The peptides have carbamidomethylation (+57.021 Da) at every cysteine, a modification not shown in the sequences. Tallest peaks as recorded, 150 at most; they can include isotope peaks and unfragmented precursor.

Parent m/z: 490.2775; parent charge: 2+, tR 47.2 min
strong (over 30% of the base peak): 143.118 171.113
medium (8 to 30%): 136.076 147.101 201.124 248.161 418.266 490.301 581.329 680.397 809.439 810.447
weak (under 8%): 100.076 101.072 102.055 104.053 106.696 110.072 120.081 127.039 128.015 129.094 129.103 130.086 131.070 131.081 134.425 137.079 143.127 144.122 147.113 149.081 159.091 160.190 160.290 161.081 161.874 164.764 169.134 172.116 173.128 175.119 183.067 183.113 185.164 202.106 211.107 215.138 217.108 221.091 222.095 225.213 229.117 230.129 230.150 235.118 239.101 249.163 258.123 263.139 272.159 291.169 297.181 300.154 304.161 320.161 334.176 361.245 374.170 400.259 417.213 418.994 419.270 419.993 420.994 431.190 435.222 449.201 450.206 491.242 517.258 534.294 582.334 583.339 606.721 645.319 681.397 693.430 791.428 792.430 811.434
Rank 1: AVEVYGLTK
Chance of being right: 0.99
Modifications: none
Monoisotopic mass: 978.5386 Da
Share of listed intensity explained: 76%
Bonds covered: 7 of 8
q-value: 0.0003
From protein: ABC transporter domain-containing protein (CHLRE_14g613950v5, A0A2K3CXF3)
Precursor neutral mass: 978.540 Da
Residues the ladder does not order: A1-V2
Identified fragments:
147.113	y1
248.161	y2
361.245	y3
418.266	y4
581.329	y5
291.169	y5++
680.397	y6
809.439	y7
171.113	b2
300.154	b3
129.103	y1-H2O
130.086	y1-NH3
230.150	y2-H2O
400.259	y4-H2O
201.124	y4-NH3++
791.428	y7-H2O
143.118	a2
272.159	a3
211.107	VE-H2O internal
215.138	LT internal
221.091	YG internal
229.117	VE internal
263.139	VY internal
320.161	VYG internal
334.176	YGL internal
435.222	YGLT internal
449.201	EVYG internal
102.055	immonium E
136.076	immonium Y
137.079	immonium Y 13C
144.122	a2 13C
172.116	b2 13C
249.163	y2 13C
419.270	y4 13C
450.206	EVYG internal 13C
582.334	y5 13C
583.339	y5 13C2
681.397	y6 13C
792.430	y7-H2O 13C
810.447	y7 13C

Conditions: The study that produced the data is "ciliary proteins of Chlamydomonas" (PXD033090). Taxonomy: Chlamydomonas reinhardtii. Conditions of this sample: strain: 21gr (CC-1690, mt+); genotype: wild type; material: cilia. Proteolysis was carried out with trypsin. Instrument: Q Exactive HF (fragmentation by HCD).